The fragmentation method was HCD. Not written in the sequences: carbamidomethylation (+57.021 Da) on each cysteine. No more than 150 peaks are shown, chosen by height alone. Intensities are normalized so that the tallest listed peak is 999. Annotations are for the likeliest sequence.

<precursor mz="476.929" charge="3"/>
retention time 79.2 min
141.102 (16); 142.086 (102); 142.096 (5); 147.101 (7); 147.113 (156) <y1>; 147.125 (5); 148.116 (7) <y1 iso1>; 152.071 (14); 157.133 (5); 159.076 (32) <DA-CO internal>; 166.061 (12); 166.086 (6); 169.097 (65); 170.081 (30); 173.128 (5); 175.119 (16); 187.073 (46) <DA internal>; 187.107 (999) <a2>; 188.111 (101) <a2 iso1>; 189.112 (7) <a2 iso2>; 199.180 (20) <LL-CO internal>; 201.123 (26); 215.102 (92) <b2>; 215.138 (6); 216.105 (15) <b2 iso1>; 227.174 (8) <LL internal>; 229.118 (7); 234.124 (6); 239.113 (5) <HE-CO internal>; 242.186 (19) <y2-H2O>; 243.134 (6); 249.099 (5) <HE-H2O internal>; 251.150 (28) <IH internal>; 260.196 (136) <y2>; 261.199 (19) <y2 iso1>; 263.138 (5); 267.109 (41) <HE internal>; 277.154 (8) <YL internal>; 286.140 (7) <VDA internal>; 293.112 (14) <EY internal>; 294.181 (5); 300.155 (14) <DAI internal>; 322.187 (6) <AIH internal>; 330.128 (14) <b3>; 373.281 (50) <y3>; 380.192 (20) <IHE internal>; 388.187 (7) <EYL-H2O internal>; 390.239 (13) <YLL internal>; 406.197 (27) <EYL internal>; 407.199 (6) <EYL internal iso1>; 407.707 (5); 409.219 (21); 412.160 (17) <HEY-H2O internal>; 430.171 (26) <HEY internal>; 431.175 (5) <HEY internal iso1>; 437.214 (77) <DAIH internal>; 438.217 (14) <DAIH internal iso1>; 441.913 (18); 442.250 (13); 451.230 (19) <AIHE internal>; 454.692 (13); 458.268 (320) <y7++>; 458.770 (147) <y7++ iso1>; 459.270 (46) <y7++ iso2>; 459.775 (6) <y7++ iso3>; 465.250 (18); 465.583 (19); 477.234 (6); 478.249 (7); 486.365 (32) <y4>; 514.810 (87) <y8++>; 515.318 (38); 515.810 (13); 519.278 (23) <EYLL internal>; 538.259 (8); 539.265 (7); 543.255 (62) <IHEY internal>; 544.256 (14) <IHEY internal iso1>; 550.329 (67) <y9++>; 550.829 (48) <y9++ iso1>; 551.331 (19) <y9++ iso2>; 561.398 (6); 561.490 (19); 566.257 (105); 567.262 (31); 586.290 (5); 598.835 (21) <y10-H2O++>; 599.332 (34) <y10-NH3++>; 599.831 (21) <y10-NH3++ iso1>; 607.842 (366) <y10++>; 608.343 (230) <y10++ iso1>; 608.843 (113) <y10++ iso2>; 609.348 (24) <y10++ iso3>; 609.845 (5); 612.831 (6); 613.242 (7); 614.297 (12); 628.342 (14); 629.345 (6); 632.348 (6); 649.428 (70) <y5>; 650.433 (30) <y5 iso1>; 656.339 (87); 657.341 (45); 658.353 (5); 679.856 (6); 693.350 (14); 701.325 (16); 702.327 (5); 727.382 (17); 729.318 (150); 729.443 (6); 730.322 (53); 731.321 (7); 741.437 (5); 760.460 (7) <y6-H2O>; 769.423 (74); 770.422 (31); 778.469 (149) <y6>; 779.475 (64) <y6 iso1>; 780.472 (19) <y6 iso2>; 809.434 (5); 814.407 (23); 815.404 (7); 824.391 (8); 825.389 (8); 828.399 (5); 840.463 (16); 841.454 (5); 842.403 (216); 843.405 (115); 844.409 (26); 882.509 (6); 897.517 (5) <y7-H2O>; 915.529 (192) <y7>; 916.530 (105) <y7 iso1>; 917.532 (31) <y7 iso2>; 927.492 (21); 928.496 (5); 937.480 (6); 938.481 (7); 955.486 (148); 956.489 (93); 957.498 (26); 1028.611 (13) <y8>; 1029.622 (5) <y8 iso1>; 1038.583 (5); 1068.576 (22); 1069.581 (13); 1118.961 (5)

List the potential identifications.
DVDAIHEYLLLK (high, 99%)